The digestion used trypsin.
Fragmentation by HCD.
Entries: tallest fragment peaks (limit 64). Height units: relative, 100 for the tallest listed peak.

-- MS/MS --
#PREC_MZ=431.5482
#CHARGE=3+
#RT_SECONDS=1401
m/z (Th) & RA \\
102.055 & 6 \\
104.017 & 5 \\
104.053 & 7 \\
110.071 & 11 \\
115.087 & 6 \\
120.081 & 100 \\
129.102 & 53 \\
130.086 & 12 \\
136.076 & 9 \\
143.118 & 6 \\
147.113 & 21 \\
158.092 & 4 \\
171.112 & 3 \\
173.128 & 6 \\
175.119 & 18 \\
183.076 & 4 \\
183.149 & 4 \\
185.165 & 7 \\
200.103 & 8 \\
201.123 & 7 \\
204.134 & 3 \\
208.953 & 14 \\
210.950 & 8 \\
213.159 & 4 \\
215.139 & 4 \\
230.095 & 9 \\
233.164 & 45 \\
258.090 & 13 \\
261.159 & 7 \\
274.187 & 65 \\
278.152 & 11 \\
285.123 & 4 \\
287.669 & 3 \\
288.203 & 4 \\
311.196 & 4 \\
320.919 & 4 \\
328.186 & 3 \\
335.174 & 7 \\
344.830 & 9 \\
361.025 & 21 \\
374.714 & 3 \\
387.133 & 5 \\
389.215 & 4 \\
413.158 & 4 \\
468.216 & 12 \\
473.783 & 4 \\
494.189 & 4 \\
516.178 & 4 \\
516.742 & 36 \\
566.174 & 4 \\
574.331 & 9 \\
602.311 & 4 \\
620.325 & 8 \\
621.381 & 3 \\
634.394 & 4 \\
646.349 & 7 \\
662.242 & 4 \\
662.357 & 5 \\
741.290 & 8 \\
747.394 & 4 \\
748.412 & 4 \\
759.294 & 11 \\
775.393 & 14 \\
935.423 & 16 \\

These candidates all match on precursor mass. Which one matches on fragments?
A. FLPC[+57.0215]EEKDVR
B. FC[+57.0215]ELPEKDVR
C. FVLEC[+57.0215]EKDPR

Answer: A
Series b and y, matched ions: 9 for A, 4 for B and 1 for C.

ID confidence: very strong, 99%
Ion assignments:
  175.12 y1
  274.19 y2
  389.22 y3
  646.35 y5
  775.39 y6
  935.42 y7
  468.22 y7++
  516.74 y8++
  344.83 y8+++
  261.16 b2
  158.09 y1-NH3
  233.16 a2
  230.10 internal-PC[+57.0215]-CO
  258.09 internal-PC[+57.0215]
  387.13 internal-PC[+57.0215]E
  516.18 internal-PC[+57.0215]EE
  759.29 internal-PC[+57.0215]EEKD
  102.06 E immonium
  120.08 F immonium